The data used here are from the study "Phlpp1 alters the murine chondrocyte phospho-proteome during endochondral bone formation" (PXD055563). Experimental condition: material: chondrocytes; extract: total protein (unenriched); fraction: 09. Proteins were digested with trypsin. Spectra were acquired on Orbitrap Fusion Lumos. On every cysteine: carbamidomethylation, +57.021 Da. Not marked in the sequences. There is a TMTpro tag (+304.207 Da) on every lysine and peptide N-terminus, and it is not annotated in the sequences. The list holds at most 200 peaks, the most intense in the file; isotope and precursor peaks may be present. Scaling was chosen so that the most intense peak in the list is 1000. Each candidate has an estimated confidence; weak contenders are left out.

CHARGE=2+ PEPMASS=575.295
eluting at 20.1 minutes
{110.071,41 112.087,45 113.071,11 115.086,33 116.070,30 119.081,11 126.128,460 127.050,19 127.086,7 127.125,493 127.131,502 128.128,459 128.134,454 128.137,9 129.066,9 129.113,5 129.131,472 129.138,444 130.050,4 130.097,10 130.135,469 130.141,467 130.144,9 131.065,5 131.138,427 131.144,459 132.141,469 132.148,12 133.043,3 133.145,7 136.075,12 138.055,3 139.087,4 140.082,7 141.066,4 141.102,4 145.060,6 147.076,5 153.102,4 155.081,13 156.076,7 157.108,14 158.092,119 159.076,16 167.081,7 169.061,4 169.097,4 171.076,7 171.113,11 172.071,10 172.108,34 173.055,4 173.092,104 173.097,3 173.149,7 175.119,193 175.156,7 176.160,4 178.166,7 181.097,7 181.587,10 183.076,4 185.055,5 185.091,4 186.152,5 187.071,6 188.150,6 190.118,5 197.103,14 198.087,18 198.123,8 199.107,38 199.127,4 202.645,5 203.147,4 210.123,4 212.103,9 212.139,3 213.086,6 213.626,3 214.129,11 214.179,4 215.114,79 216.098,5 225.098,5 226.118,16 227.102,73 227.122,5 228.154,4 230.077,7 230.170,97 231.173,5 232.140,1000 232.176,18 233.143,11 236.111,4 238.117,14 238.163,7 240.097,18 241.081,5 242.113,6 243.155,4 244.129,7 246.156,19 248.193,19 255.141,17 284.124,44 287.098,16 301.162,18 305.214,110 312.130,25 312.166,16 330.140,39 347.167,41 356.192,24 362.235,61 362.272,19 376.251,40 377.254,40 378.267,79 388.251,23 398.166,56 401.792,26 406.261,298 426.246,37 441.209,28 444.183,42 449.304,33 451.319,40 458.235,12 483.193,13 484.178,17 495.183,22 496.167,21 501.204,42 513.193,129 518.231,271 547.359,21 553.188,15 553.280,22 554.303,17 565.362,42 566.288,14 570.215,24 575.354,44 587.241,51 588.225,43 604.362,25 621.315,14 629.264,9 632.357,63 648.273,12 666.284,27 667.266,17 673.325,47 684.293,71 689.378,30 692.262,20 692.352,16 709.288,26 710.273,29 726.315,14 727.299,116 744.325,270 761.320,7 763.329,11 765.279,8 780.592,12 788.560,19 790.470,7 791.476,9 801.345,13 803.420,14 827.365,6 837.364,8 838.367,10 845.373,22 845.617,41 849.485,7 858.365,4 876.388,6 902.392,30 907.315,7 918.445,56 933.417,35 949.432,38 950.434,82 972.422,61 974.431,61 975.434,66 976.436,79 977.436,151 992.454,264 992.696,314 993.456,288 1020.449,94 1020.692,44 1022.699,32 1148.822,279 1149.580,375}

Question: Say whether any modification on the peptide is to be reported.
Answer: Yes, specifically deamidation on N6.

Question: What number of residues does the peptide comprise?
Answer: It has 8 residues.

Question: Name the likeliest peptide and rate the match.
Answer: TPEGNN[Deamidated]GR
Probability: 99%

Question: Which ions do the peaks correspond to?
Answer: 112.09 (immonium R-17) | 126.13 (reporter) | 127.13 (reporter) | 127.13 (reporter) | 128.13 (reporter) | 128.13 (reporter) | 128.14 (reporter) | 129.11 (immonium R) | 129.13 (reporter) | 129.14 (reporter) | 130.14 (reporter) | 130.14 (reporter) | 130.14 (reporter) | 131.14 (reporter) | 131.14 (reporter) | 132.14 (reporter) | 132.15 (reporter) | 133.15 (reporter) | 157.11 (y1-18) | 158.09 (y1-17) | 175.12 (y1) | 214.13 (y2-18) | 215.11 (y2-17) | 232.14 (y2) | 233.14 (y2 13C) | 284.12 (int PEG) | 287.10 (int GNN[Deamidated]) | 305.21 (intact tag) | 330.14 (y3-17) | 347.17 (y3) | 378.27 (a1) | 398.17 (int PEGN) | 406.26 (b1) | 444.18 (y4-17) | 501.20 (y5-17) | 513.19 (int PEGNN[Deamidated]) | 518.23 (y5) | 566.29 (precursor-18^2) | 570.22 (int PEGNN[Deamidated]G) | 604.36 (a3) | 629.26 (y6-18) | 632.36 (b3) | 689.38 (b4) | 726.32 (y7-18) | 727.30 (y7-17) | 744.33 (y7) | 803.42 (b5) | 918.45 (b6) | 1149.58 (precursor)

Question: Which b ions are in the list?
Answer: b1, b3, b4, b5 and b6.

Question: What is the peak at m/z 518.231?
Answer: At m/z 518.231 the ion is y5, which denotes the last 5 residues (GNNGR), charge 1+.

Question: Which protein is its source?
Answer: Centrosomal protein of 170 kDa (Cep170, Q6A065), residues 1376 to 1383.

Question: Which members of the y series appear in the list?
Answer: y1, y2, y3, y5 and y7.